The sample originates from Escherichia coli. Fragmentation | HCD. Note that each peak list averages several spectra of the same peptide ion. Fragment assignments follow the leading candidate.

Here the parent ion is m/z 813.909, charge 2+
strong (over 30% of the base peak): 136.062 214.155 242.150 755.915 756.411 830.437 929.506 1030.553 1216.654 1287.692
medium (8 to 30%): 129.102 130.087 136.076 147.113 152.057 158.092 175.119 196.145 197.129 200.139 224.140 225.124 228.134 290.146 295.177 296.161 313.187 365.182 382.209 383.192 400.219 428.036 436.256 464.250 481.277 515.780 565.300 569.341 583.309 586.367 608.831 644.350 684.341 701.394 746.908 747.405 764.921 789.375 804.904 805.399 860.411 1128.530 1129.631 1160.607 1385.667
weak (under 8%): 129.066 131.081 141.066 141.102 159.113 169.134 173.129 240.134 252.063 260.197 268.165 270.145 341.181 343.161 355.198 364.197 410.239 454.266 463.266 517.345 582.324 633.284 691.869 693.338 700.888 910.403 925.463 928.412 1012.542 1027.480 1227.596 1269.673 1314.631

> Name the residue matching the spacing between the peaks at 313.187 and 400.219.
They sit 87.032 apart, and that matches serine (S) (residue mass 87.032).

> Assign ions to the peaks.
147.113: y1
260.197: y2
517.345: y4
684.341: y5
928.412: y7
1027.480: y8
1128.530: y9
1227.596: y10
1314.631: y11
1385.667: y12
693.338: y12^2
242.150: b2
313.187: b3
400.219: b4
129.102: y1-H2O
130.087: y1-NH3
586.367: y5-H3PO4
701.394: y6-H3PO4
830.437: y7-H3PO4
910.403: y7-H2O
929.506: y8-H3PO4
1030.553: y9-H3PO4
515.780: y9-H3PO4^2
1129.631: y10-H3PO4
1216.654: y11-H3PO4
608.831: y11-H3PO4^2
1287.692: y12-H3PO4
644.350: y12-H3PO4^2
700.888: y13-H3PO4^2
224.140: b2-H2O
225.124: b2-NH3
295.177: b3-H2O
296.161: b3-NH3
382.209: b4-H2O
383.192: b4-NH3
481.277: b5-H2O
582.324: b6-H2O
583.309: b6-NH3
925.463: b9-H2O
691.869: b13-H3PO4^2
214.155: a2
764.921: precursor-H3PO4^2
804.904: precursor-H2O^2
805.399: precursor-NH3^2

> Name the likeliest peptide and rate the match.
QLASVTVEDS(+79.97)RTLK, highly likely

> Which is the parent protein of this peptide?
Ribosome-recycling factor (frr, P0A805), residues 53 to 66.

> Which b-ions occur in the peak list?
b2, b3 and b4.

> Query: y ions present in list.
y1, y2, y4, y5, y7, y8, y9, y10, y11 and y12.